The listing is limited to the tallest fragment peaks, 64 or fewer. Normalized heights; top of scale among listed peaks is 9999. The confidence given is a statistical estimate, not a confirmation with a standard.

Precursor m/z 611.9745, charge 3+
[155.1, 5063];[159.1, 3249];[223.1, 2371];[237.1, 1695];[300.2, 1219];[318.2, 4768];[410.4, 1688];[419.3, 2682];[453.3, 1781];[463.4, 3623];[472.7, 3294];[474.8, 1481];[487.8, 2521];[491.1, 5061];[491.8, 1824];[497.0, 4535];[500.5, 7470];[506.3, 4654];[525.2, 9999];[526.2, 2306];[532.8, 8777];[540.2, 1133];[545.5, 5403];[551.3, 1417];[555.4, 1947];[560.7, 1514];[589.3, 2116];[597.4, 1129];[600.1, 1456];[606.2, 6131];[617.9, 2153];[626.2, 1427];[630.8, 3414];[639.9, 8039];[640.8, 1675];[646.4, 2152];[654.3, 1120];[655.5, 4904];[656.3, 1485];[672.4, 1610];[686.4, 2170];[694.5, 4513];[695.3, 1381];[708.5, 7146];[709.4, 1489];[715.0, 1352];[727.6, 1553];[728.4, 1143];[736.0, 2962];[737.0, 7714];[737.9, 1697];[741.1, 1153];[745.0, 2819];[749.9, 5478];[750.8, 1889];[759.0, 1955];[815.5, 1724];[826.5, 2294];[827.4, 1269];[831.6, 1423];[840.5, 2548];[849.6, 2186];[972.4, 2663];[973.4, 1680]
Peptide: SVGR(+10)DER(+10)EDITHTYK(+8) (0.99)
Modified residues: a heavy SILAC label on R4, a heavy SILAC label on R7 and a heavy SILAC label on K15; Elemental formula: C57[13C]18H120N14[15N]10O28; Monoisotopic mass: 1832.9011 Da; Cleavages seen: 8 of 14; Protein: Protein-glutamine gamma-glutamyltransferase 2 (TGM2, P21980); Organism: Homo sapiens; Order taken from the database: S1-D5, R7-D9
Identified fragments:
155.1 y1
159.1 a2
300.2 y2-H2O
318.2 y2
419.3 y3
472.7 b12+++
506.3 b13+++
525.2 b5
526.2 b5 13C
532.8 b9++
589.3 b10++
606.2 p-H2O+++
639.9 b11++
654.3 b6
655.5 y10++
708.5 b12++
749.9 b13-H2O++
759.0 b13++
831.6 b14-H2O++
840.5 b14++

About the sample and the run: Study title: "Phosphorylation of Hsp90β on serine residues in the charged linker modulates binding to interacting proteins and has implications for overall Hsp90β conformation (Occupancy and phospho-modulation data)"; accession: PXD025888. The origin of the sample is Homo sapiens. Spectra were acquired on Orbitrap Fusion. Low-resolution MS/MS; allow 0.5 m/z on fragment masses.